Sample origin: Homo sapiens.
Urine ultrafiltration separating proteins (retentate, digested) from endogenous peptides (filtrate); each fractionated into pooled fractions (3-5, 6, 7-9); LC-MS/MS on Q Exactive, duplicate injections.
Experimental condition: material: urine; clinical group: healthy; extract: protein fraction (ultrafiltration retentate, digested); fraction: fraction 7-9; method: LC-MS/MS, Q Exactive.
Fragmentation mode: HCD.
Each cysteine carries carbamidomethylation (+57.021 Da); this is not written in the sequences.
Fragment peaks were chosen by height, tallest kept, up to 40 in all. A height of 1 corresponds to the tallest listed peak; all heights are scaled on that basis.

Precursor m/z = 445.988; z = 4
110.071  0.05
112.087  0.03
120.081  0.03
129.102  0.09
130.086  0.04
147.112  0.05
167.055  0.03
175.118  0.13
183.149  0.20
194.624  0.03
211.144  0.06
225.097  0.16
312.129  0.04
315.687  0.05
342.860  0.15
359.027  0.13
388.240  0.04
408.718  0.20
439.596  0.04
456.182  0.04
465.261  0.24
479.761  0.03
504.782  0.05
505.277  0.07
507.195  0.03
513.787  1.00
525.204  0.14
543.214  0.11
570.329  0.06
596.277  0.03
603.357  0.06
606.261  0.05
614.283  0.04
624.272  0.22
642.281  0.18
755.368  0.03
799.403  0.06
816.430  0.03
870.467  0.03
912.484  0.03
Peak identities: y1 175.118, y3 388.240, y3^2 194.624, y3^3 130.086, y5^2 315.687, y7 816.430, y7^2 408.718, y8^2 465.261, y9^2 513.787, y9^3 342.860, y10^2 570.329, b2 225.097, b3 312.129, b5 456.182, b6 543.214, b7 642.281, b8 755.368, y7-NH3 799.403, y8-NH3 912.484, y9-H2O^2 504.782, y9-NH3^2 505.277, b6-H2O 525.204, b7-H2O 624.272, a7 614.283, int. LP-CO 183.149, int. LP 211.144, H immonium 110.071, R-NH3 immonium 112.087
Best candidate: SHSSGSVLPLGELEGRR
Certainty: very high, 99%
Mods: none
Formula: C74H125N25O26
Calculated mass: 1779.9228 Da
Share of listed intensity explained: 85%
Bonds covered: 11 of 16
Protein: Macrophage colony-stimulating factor 1 (CSF1, P09603)
Taxon: Homo sapiens
Measured neutral mass: 1779.923 Da